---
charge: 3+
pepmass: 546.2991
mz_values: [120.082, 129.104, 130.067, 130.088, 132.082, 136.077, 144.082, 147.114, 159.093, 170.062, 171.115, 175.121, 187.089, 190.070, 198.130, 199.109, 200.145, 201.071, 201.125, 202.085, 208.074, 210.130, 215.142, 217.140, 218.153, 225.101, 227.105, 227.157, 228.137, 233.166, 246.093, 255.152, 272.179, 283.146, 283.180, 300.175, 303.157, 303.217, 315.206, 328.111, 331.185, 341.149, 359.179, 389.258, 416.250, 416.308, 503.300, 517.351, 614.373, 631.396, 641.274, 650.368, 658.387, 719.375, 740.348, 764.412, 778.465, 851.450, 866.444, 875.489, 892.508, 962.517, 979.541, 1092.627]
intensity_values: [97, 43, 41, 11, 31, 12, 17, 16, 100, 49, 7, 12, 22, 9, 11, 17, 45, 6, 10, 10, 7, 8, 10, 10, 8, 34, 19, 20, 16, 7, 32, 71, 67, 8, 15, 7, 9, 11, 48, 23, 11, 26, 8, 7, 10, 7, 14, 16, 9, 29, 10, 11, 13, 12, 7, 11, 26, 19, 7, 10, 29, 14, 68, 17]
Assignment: KIN(deam)SFGAFIELTPAK [99%]
Share of listed intensity explained: 29%
Observed mass: 1635.875 Da
Residues whose order the peaks leave open: K1-A7, E10-L11
Peak identities:
ion	m/z
immonium F	120.08
b_9	979.54
y_3	315.21
y_2-H2O	200.15
y_1-H2O	129.10
y_1	147.11
b_9-NH3	962.52
y_6	658.39
b_7	719.38
y_1-NH3	130.09
y_4	416.25
y_2-NH3	201.13
y_2	218.15
b_8	866.44

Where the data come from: The material is from Borreliella burgdorferi.